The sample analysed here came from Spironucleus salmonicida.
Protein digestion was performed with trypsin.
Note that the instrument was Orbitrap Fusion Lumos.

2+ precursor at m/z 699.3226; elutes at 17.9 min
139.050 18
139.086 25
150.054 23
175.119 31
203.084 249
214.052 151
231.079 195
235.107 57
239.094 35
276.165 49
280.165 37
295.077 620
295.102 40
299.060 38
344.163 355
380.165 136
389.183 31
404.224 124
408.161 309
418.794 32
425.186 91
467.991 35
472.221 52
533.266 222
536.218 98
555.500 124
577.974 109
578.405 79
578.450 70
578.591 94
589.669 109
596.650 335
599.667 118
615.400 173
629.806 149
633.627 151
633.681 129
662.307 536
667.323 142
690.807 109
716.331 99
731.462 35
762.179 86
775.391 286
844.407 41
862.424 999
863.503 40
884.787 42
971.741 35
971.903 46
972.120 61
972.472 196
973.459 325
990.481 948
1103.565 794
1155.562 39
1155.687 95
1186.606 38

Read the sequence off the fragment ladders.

Precursor at m/z 699.3226 and 2+, hence neutral mass 1396.631 Da.

From the C-terminus, the y series, with water plus one proton (19.018) as its origin:
y1 175.119: +156.101 = R
y2 276.165: +101.046 = T
y3 404.224: +128.059 = Q
y4 533.266: +129.042 = E
y5 662.307: +129.041 = E
y6 775.391: +113.084 = L/I
y7 862.424: +87.033 = S
y8 990.481: +128.057 = Q
y9 1103.565: +113.084 = L/I
From the final y ion to the full peptide (MH+): 294.07 = tentatively M(+15.99) + M(+15.99)

Reading the b ions from the N-terminus, with a proton (1.007) as the start:
b2 295.077: +294.070 = tentatively M(+15.99) + M(+15.99)
b3 408.161: +113.084 = L/I
b4 536.218: +128.057 = Q

Reading, N- to C-terminus: [294.070]LQSLEEQTR (unresolved stretches are given as masses). Leu and Ile weigh the same, so both are written L.

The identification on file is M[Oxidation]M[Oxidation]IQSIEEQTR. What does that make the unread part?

294.070: M[Oxidation]M[Oxidation], 294.071 by calculation
The whole peptide comes to 1396.633 Da, against 1396.631 measured.

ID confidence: 0.99
Assigned peaks:
- 175.119: y1
- 231.079: b2-CH4SO
- 276.165: y2
- 295.077: b2
- 344.163: b3-CH4SO
- 380.165: a3
- 389.183: int(M[Oxidation]IQ)
- 404.224: y3
- 408.161: b3
- 472.221: b4-CH4SO
- 533.266: y4
- 536.218: b4
- 662.307: y5
- 667.323: precursor-CH4SO²⁺
- 690.807: precursor-NH3²⁺
- 775.391: y6
- 844.407: y7-H2O
- 862.424: y7
- 972.472: y8-H2O
- 973.459: y8-NH3
- 990.481: y8
- 1103.565: y9
- 1186.606: y10-CH4SO